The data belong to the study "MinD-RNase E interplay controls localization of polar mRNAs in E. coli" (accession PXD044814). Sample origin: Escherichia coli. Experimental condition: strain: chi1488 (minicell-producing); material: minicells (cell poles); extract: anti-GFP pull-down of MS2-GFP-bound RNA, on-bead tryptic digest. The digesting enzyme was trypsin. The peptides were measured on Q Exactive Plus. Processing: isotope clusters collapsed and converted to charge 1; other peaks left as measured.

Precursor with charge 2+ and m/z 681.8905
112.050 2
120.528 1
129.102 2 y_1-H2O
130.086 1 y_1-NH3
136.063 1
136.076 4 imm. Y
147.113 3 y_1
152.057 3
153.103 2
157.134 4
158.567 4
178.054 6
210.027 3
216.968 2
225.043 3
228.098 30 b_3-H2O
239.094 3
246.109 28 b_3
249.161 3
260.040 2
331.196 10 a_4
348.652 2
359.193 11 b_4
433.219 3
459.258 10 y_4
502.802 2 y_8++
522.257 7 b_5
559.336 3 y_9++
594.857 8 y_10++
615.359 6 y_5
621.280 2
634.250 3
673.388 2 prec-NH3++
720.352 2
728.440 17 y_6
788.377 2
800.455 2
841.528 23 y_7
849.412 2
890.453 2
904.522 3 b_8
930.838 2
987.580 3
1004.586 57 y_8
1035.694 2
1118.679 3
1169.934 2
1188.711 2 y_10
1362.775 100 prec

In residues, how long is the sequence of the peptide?
12 amino acid residues.

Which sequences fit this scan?
SSAIYLLRPTNK
Probability: 99%

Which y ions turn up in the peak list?
y1, y4, y5, y6, y7, y8, y9 and y10.

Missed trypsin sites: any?
No missed cleavages.